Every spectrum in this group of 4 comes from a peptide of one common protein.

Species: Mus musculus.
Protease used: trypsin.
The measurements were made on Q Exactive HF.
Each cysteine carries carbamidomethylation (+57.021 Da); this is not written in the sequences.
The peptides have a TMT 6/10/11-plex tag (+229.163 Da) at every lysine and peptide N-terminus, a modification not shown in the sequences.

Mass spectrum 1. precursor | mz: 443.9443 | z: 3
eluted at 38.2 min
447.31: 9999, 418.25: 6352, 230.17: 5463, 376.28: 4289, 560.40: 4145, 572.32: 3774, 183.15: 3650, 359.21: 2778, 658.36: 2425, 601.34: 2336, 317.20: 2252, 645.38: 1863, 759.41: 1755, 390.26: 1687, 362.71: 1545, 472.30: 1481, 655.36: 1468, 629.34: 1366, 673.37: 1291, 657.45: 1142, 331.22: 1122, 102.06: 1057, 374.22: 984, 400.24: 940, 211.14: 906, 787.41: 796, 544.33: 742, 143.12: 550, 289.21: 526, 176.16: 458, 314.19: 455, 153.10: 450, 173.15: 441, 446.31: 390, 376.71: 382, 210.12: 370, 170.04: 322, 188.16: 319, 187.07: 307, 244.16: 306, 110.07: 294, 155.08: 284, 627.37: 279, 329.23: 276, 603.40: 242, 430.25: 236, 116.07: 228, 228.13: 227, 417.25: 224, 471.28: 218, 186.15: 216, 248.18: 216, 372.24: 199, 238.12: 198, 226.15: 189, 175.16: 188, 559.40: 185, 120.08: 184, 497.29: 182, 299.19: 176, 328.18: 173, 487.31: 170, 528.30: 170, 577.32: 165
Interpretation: STPGTPLAK
Confidence: 0.99
Identified fragments: y1 = 376.28, y2 = 447.31, y3 = 560.40, y4 = 657.45, y4++ = 329.23, b1 = 317.20, b2 = 418.25, b4 = 572.32, b5 = 673.37, b2-H2O = 400.24, b3-H2O = 497.29, b5-H2O = 655.36, a1 = 289.21, a2 = 390.26, a3 = 487.31, a4 = 544.33, a5 = 645.38, int. PG = 155.08, int. PL-CO = 183.15, int. PL = 211.14, tag ion = 230.17

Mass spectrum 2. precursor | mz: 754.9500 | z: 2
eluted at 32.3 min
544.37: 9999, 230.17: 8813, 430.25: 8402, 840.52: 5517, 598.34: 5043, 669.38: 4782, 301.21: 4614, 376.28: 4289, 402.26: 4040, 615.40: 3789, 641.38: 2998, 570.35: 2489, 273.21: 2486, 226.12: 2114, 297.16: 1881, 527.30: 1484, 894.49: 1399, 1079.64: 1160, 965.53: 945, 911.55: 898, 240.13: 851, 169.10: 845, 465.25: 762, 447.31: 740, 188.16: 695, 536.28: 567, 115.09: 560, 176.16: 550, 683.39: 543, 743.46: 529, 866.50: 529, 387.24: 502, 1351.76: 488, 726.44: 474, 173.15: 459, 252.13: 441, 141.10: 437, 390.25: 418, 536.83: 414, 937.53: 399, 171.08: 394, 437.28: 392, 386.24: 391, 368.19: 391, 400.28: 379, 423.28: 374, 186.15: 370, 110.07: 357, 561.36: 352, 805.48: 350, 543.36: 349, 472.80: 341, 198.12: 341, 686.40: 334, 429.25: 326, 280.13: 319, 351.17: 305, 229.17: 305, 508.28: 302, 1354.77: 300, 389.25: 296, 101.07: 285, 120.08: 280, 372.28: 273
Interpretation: AEPAAPQAPAK
Confidence: 0.99
Identified fragments: y1 = 376.28, y2 = 447.31, y3 = 544.37, y4 = 615.40, y5 = 743.46, y6 = 840.52, y7 = 911.55, y9 = 1079.64, b1 = 301.21, b2 = 430.25, b3 = 527.30, b4 = 598.34, b5 = 669.38, b7 = 894.49, b8 = 965.53, y5-NH3 = 726.44, a1 = 273.21, a2 = 402.26, a4 = 570.35, a5 = 641.38, a7 = 866.50, a8 = 937.53, int. PA-CO = 141.10, int. PA = 169.10, int. PQ-CO = 198.12, int. PQ = 226.12, int. PAA = 240.13, int. APQ = 297.16, int. AAPQ = 368.19, int. PAAPQ = 465.25, int. PAAPQA = 536.28, imm Q = 101.07, tag ion = 230.17

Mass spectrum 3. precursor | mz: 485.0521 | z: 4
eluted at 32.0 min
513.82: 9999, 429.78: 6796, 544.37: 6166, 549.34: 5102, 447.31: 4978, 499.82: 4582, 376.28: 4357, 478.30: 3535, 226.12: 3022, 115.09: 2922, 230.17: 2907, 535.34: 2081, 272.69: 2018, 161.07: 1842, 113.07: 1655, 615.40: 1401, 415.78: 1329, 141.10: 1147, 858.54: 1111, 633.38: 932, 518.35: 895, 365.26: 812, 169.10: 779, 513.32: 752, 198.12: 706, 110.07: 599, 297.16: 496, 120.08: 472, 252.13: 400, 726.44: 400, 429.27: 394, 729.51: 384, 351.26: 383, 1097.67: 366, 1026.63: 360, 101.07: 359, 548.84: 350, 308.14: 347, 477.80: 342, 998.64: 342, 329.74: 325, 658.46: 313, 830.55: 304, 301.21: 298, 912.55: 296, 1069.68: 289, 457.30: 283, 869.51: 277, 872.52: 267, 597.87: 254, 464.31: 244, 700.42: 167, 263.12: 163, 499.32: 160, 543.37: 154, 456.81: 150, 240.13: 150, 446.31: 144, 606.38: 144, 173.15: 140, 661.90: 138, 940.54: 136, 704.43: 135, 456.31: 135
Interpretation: AKAEPAAPQAPAK
Confidence: 0.99
Identified fragments: y1 = 376.28, y2 = 447.31, y3 = 544.37, y3++ = 272.69, y4 = 615.40, b1 = 301.21, b2 = 658.46, b2++ = 329.74, b3 = 729.51, b3++ = 365.26, b4 = 858.54, b4++ = 429.78, b5++ = 478.30, b6 = 1026.63, b6++ = 513.82, b7 = 1097.67, b7++ = 549.34, b8++ = 597.87, b9++ = 661.90, y5-NH3 = 726.44, a4 = 830.55, a6 = 998.64, a7 = 1069.68, int. PA-CO = 141.10, int. PA = 169.10, int. PQ-CO = 198.12, int. PQ = 226.12, int. PAA = 240.13, int. APQ = 297.16, imm Q = 101.07, tag ion = 230.17

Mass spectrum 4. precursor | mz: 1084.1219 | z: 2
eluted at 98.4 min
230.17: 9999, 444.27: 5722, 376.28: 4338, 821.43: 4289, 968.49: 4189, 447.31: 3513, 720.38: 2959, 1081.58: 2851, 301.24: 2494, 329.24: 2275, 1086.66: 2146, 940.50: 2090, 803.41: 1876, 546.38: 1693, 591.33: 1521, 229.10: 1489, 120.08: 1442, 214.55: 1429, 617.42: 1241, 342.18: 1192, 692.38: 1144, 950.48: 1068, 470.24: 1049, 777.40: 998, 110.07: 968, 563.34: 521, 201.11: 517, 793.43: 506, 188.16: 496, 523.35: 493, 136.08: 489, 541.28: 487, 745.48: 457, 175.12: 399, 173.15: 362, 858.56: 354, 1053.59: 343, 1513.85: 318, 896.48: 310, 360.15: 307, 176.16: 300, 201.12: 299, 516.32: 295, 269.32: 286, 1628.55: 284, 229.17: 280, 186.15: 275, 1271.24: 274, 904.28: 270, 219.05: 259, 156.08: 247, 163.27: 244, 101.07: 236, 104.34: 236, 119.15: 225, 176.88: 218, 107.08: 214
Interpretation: VDFETFLPMLQAVAK
Confidence: 0.99
Identified fragments: y1 = 376.28, y2 = 447.31, y3 = 546.38, y4 = 617.42, y5 = 745.48, y6 = 858.56, y8 = 1086.66, b1 = 329.24, b2 = 444.27, b3 = 591.33, b4 = 720.38, b5 = 821.43, b6 = 968.49, b7 = 1081.58, b5-H2O = 803.41, b6-H2O = 950.48, a1 = 301.24, a3 = 563.34, a4 = 692.38, a5 = 793.43, a6 = 940.50, a7 = 1053.59, int. PM-CO = 201.11, int. PM = 229.10, int. LPM = 342.18, int. PMLQ = 470.24, int. PMLQA = 541.28, imm Q = 101.07, imm F = 120.08, tag ion = 230.17

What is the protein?
Myosin light chain 6B (Myl6b, Q8CI43).

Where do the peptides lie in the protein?
STPGTPLAK (24-32), AKAEPAAPQAPAK (33-45), AEPAAPQAPAK (35-45), VDFETFLPMLQAVAK (121-135).

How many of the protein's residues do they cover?
A total of 37 of 207 residues (18%).